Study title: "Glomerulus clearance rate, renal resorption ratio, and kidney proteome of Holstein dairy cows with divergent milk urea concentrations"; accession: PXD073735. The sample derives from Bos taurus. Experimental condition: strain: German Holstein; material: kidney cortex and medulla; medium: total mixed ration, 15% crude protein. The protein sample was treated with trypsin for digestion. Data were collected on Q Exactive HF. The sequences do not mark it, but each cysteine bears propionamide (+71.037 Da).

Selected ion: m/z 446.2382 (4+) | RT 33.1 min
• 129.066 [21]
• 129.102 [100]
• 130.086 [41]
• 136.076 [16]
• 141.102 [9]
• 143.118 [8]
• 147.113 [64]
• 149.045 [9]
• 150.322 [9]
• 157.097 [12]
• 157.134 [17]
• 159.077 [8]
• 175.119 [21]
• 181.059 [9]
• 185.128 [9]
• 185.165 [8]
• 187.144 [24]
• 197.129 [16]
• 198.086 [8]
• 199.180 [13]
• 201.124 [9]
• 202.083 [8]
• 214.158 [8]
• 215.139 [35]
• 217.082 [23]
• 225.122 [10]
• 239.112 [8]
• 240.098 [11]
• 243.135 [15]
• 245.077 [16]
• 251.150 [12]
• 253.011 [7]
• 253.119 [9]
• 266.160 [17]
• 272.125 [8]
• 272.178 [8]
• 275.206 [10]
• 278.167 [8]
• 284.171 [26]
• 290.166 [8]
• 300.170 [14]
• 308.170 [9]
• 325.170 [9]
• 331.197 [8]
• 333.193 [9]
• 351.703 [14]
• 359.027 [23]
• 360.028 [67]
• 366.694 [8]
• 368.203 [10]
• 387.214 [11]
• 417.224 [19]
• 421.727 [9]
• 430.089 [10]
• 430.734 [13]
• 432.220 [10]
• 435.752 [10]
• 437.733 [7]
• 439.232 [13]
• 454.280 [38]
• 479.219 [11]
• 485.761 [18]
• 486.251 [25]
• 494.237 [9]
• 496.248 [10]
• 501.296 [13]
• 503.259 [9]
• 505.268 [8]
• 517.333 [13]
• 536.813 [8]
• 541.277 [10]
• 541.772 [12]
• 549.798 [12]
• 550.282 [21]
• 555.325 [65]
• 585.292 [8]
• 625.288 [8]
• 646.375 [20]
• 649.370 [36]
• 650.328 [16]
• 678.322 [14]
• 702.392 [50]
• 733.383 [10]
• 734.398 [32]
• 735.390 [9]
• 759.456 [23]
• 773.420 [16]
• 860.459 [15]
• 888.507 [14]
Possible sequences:
1) NSIHTIQQSAFTGLHK: 99%
Mods: none; Calculated mass: 1780.9220 Da; Mass error: +0.9 ppm; Bonds covered: 9 of 15; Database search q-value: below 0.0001; Source protein: Leucine rich repeat containing 19 (LRRC19, A0ABI0P103); Residues: 107-122; Protein's organism: Bos taurus
Labelled peaks:
129.10 → y1-H2O
130.09 → y1-NH3
147.11 → y1
202.08 → b2
266.16 → y2-H2O
278.17 → y5++
284.17 → y2
308.17 → int GLH
325.17 → b6-NH3++
351.70 → y6++
387.21 → y7++
421.73 → y8-H2O++
430.73 → y8++
439.23 → int SIHT
454.28 → y4
485.76 → y9-H2O++
486.25 → y9-NH3++
496.25 → b9-H2O++
549.80 → y10-H2O++
550.28 → y10-NH3++
555.33 → y5
702.39 → y6
734.40 → y13++
773.42 → y7
860.46 → y8
Further peaks fit a co-eluting peptide: QKQQEAALELEELKK, 4+, precursor 447.00. Ions: y2 275.21, y4 517.33, y5 646.38, y6 759.46, y7 888.51